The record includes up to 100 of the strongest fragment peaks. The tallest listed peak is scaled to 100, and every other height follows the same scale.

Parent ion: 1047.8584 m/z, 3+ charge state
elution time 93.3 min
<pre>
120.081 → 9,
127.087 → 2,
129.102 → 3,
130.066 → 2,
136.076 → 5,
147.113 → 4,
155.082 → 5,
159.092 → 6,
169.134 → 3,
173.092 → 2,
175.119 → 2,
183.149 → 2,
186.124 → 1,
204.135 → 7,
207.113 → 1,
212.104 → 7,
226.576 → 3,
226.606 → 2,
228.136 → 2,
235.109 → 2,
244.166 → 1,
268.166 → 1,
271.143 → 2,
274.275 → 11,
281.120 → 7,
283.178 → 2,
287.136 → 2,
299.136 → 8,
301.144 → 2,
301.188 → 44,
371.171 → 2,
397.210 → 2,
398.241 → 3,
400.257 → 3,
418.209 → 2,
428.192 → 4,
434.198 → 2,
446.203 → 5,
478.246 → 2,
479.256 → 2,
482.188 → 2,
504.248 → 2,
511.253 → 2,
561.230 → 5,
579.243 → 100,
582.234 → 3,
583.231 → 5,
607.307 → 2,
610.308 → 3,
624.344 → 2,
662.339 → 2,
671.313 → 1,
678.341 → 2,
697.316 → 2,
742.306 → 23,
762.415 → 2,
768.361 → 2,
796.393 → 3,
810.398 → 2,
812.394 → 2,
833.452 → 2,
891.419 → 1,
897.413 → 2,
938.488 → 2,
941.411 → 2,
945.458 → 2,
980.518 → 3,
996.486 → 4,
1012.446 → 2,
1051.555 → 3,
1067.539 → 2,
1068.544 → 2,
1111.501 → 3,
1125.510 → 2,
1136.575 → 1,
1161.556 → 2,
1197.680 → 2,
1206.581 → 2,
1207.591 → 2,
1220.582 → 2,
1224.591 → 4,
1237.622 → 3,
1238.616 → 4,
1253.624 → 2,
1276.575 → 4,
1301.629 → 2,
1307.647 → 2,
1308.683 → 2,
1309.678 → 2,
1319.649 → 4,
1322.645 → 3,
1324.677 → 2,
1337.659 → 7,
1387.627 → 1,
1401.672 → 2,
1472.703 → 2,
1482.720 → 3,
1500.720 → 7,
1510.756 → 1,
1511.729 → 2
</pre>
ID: GPIENLFDHIADPVANNAWAYATNFVPGK
Confidence: near certain, 99%
PTMs: none
Molecular formula: C145H209N37O42
Mass error: +5.7 ppm
Bonds covered: 16 of 28
Residues whose order the peaks leave open: G1-P2, F7-I10, A11-D12, P13-V14, A15-N17, W19-Y21, T23-F25
Explained peaks: 301.19 -> y3, 120.08 -> imm F, 204.14 -> y2, 159.09 -> imm W, 155.08 -> b2, 136.08 -> imm Y, 147.11 -> y1, 129.10 -> y1-H2O, 1322.65 -> b12, 400.26 -> y4, 397.21 -> b4, 833.45 -> y8, 762.42 -> y7, 371.17 -> int ANNA, 768.36 -> y14-NH3(2+), 127.09 -> a2, 607.31 -> b6-NH3, 1401.67 -> b13-H2O, 1324.68 -> y12, 283.18 -> y3-H2O, 504.25 -> int ENLF, 287.14 -> int ATN, 812.39 -> y15(2+), 1253.62 -> y11, 1307.65 -> y12-NH3, 624.34 -> b6, 511.25 -> b5, 1136.58 -> b10, 268.17 -> b3, 186.12 -> y2-H2O

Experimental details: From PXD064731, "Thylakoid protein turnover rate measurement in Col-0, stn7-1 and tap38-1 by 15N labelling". Species sampled: Arabidopsis thaliana. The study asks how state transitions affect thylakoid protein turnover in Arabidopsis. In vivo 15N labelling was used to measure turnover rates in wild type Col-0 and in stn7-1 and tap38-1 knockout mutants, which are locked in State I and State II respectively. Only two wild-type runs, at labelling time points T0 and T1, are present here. Enzymatic digestion was performed using trypsin. MS2 spectra: HCD, acquired on Orbitrap Exploris 240.